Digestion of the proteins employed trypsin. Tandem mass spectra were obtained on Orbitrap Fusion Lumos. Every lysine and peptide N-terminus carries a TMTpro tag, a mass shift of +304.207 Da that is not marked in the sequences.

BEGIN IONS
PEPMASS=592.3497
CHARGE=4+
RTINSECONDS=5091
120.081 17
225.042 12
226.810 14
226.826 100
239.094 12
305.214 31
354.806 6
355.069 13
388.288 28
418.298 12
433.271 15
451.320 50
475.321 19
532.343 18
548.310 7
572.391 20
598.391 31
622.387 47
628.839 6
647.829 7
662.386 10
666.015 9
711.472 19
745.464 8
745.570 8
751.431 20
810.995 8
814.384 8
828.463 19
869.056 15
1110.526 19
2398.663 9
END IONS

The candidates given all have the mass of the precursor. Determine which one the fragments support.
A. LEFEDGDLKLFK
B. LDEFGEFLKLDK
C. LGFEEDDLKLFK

C, that is, LGFEEDDLKLFK.

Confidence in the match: high, 99%
Annotation:
m/z 451.320: y1 +K
m/z 598.391: y2 +F
m/z 711.472: y3 +L
m/z 572.391: y4 2+ +K
m/z 418.298: b1 +L
m/z 475.321: b2 +G
m/z 622.387: b3 +F
m/z 751.431: b4 +E
m/z 1110.526: b7 +EDD
m/z 828.463: b9 2+ +LK
m/z 120.081: immonium F
m/z 305.214: tag ion